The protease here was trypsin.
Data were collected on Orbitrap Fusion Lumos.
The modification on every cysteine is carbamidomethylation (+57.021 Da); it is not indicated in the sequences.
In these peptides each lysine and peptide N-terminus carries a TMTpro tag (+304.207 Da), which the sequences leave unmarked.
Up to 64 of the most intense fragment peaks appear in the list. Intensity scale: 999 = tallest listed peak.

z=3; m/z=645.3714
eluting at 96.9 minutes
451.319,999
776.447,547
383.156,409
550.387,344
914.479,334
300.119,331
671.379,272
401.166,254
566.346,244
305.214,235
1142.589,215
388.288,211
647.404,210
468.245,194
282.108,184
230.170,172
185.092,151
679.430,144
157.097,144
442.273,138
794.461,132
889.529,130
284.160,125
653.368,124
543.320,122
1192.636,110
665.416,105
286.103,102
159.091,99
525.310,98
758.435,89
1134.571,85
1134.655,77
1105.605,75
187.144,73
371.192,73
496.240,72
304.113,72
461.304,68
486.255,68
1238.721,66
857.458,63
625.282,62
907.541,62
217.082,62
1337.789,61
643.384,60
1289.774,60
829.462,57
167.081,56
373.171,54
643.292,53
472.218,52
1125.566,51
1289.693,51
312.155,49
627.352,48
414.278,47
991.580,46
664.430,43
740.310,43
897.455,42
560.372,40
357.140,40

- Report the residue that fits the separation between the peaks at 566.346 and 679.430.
  The separation is 113.084, consistent with leucine or isoleucine (L/I) at residue mass 113.084.

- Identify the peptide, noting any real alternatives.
  HTQWGLDLLDK
Chance of being right: 99%
Other contenders: nothing close

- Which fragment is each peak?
  451.32 -> y1+, 566.35 -> y2+, 679.43 -> y3+, 907.54 -> y5+, 442.27 -> b1+, 543.32 -> b2+, 671.38 -> b3+, 857.46 -> b4+, 914.48 -> b5+, 1142.59 -> b7+, 889.53 -> y5-H2O+, 525.31 -> b2-H2O+, 653.37 -> b3-H2O+, 897.46 -> b5-NH3+, 1125.57 -> b7-NH3+, 414.28 -> a1+, 643.38 -> a3+, 829.46 -> a4+, 472.22 -> internal WGLD, 159.09 -> Imm-W, 305.21 -> whole tag

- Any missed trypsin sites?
  No missed sites.

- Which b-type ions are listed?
  b1, b2, b3, b4, b5 and b7.